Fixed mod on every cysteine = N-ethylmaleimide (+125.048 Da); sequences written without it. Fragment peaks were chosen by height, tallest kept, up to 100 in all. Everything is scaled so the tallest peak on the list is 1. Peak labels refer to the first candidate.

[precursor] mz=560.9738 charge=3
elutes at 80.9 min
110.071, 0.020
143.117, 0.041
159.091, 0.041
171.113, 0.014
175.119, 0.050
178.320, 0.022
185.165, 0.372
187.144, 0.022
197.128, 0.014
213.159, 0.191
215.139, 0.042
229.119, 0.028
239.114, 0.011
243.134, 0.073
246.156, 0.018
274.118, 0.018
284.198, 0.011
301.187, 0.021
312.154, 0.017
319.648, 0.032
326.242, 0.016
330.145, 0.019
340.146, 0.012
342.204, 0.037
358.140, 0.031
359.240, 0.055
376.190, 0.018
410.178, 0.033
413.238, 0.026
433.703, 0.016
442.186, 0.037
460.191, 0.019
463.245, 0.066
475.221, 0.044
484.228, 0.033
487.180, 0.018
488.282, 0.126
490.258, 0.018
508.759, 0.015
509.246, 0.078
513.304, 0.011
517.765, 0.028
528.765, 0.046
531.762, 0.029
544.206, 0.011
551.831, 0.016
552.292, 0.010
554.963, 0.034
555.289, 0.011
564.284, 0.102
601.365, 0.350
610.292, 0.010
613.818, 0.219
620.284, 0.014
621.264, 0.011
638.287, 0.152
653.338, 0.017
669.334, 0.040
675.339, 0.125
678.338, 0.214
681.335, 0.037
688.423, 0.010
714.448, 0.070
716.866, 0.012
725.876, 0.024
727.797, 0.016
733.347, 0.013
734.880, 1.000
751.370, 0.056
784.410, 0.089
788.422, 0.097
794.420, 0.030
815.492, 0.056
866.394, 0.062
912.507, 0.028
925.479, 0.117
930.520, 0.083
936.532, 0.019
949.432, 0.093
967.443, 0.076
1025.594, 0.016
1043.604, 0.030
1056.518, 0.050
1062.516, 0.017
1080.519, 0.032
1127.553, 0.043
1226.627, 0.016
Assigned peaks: 734.880 = y13^2 | 185.165 = a2 | 613.818 = y11^2 | 678.338 = y12^2 | 213.159 = b2 | 675.339 = y6 | 925.479 = y8 | 564.284 = y10^2 | 788.422 = y7 | 784.410 = y14^2 | 243.134 = LE internal | 463.245 = y8^2 | 175.119 = y1 | 1056.518 = y9 | 528.765 = y9^2 | 1127.553 = y10 | 215.139 = LE-CO internal | 143.117 = VA-CO internal | 669.334 = y12-H2O^2 | 342.204 = VLE internal | 554.963 = parent-H2O^3 | 229.119 = EV internal | 413.238 = LEVA internal | 725.876 = y13-H2O^2 | 110.071 = immonium H | 490.258 = y13^3 | 1226.627 = y11 | 326.242 = b3 | 171.113 = VA internal
Leading candidate: LVLEVAMHLGENTVR
Confidence: 99%
Mods: none; Chemical formula: C73H125N21O22S; Monoisotopic mass: 1679.9029 Da; Mass error: -2.0 ppm; Measured neutral mass: 1679.900 Da
Likely also present: HTGNVELDTIIEIAR (3+), giving 239.114 = b2 | 246.156 = y2 | 359.240 = y3 | 410.178 = b4 | 488.282 = y4 | 509.246 = b5 | 601.365 = y5 | 638.287 = b6 | 714.448 = y6 | 751.370 = b7 | 815.492 = y7 | 866.394 = b8 | 930.520 = y8 | 967.443 = b9 | 1043.604 = y9

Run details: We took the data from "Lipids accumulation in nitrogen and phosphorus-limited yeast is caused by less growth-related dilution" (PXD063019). Organisms in this study: Yarrowia lipolytica and Rhodotorula toruloides. The sample: strain: IFO0880; material: cells; method: label-free data-dependent acquisition, Orbitrap Fusion Lumos. Digestion protease: trypsin. Fragment ions were generated by HCD.